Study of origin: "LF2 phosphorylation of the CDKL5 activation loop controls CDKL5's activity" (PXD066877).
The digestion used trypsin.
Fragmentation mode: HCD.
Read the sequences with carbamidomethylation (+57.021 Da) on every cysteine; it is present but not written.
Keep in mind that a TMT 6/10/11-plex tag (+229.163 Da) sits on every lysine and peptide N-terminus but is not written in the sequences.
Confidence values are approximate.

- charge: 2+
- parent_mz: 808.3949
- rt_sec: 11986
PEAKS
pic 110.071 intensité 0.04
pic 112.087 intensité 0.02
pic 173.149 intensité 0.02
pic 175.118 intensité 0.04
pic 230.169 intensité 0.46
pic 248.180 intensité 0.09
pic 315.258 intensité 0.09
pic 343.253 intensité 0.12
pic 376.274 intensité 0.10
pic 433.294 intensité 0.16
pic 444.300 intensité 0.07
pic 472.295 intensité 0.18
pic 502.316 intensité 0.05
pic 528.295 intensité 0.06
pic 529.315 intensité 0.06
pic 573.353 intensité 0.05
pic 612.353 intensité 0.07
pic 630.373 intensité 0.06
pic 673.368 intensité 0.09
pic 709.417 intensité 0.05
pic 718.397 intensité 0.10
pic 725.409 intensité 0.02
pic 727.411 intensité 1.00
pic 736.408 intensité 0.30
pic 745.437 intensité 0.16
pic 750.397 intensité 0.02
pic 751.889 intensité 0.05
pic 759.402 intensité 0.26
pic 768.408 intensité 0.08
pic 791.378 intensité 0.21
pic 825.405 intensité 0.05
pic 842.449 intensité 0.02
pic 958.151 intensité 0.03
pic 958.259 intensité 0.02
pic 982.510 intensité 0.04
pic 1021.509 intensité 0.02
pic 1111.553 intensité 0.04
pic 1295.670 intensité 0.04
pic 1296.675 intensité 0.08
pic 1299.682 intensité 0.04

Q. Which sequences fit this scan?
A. LEGM(ox)DPGAS(ph)GK
Estimated probability: 99%

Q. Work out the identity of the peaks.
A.
230.17	intact tag
759.40	parent-H3PO4^2
791.38	b5
472.30	b2
433.29	y2
343.25	b1
376.27	y1
315.26	a1
444.30	a2
612.35	b4-CH4SO
630.37	y5-H3PO4
529.32	b3
573.35	y4-H3PO4
502.32	y3-H3PO4
825.41	y6
842.45	y7-H3PO4

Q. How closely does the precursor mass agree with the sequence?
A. By calculation the m/z is 808.3938, which means an error of +1.4 ppm.

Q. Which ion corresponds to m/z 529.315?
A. The peak at m/z 529.315 is the ion b3, which here means the first 3 residues (LEG), charge 1+.

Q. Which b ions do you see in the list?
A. b1, b2, b3 and b5.

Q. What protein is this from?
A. cGMP-dependent protein kinase (CL-PK2, Q9FXQ0), residues 357 to 367 (not unique: other genes encoding it, 2).